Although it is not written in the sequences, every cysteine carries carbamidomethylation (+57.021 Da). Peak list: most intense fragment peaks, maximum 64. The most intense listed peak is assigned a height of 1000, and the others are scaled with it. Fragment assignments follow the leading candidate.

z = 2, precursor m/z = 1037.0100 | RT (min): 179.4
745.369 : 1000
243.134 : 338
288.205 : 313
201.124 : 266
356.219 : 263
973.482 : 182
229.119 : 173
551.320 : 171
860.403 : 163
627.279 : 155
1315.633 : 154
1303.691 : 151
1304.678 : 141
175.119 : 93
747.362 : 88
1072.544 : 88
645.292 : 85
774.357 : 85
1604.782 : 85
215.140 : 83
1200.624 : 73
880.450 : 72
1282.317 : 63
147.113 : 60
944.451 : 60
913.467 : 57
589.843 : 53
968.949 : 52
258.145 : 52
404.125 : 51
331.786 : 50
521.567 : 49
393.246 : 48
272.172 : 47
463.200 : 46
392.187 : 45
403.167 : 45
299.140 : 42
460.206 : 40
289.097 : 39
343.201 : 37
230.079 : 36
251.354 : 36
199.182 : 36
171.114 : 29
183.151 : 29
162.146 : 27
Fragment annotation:
| m/z | ion |
|---|---|
| 175.119 | y1 |
| 201.124 | internal-LD-CO |
| 215.140 | a2 |
| 229.119 | internal-LD |
| 243.134 | b2 |
| 288.205 | y2 |
| 356.219 | b3 |
| 403.167 | internal-LCQ[+0.9840] |
| 745.369 | y6 |
| 860.403 | y7 |
| 973.482 | y8 |
| 1072.544 | y9 |
| 1315.633 | y11 |
Call: IELLCQ[+0.9840]DQVLDPNMDLR - 50%; alternatively IELLCQDQVLDPNMDLR at M+1 - 45%
Organism: Homo sapiens

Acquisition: Sample organism: Homo sapiens. Conditions of this sample: material: colon mucosa biopsy (sigmoid); clinical group: ulcerative colitis (non-inflamed tissue); method: nanoLC C18, Q Exactive Plus, positive DDA, label-free. The protease here was trypsin. Fragmentation used: HCD.